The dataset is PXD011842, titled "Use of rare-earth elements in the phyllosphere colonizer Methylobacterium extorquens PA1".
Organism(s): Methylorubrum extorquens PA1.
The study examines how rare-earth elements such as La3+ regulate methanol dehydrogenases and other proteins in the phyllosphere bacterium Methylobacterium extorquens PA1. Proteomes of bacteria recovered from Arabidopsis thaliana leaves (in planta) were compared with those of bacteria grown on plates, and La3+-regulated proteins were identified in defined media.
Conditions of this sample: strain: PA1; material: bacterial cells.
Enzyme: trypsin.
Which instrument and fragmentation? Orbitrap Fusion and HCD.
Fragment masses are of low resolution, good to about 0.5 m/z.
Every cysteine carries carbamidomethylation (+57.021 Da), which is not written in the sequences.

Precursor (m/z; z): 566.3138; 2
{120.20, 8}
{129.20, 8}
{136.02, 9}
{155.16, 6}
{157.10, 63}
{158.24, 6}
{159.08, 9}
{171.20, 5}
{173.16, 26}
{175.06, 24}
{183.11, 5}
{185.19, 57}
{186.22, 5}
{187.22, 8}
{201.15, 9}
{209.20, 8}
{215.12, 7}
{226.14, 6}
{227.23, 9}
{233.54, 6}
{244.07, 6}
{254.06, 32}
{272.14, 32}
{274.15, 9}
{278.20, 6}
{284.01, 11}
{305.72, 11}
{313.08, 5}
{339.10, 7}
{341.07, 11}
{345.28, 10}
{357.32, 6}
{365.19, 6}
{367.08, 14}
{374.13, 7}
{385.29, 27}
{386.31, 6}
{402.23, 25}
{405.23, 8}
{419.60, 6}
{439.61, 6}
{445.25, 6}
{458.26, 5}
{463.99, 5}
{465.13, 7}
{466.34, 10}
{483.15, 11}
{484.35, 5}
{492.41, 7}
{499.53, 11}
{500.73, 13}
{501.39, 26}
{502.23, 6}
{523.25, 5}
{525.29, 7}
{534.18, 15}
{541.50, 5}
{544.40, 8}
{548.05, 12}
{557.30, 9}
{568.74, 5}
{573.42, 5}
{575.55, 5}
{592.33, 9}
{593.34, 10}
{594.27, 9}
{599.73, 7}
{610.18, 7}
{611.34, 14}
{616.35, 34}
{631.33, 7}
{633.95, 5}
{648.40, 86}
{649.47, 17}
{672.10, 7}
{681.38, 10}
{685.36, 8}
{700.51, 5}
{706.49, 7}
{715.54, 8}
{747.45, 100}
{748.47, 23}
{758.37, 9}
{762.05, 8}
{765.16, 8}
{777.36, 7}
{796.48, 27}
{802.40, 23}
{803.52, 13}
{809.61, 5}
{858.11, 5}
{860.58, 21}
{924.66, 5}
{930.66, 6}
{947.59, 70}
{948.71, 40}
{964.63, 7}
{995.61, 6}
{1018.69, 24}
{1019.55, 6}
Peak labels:
- 157.10: a2
- 175.06: y1
- 185.19: b2
- 272.14: b3
- 274.15: y2
- 357.32: a4
- 385.29: b4
- 386.31: b4 isotope
- 405.23: y3
- 466.34: b5-H2O
- 484.35: b5
- 534.18: y4
- 557.30: prec-H2O 2+
- 631.33: y5-NH3
- 648.40: y5
- 649.47: y5 isotope
- 747.45: y6
- 748.47: y6 isotope
- 860.58: y7
- 947.59: y8
- 948.71: y8 isotope
- 1018.69: y9
- 1019.55: y9 isotope
Ranked matches:
1) IASIVNEMVR [near certain, 99%]
Modifications: none
Chemical formula: C48H86N14O15S
Precursor error: +1.1 ppm
Share of listed intensity explained: 48%
Backbone bonds with an ion: 9 of 9
Measured neutral mass: 1130.613 Da
Stretches of unproven order: none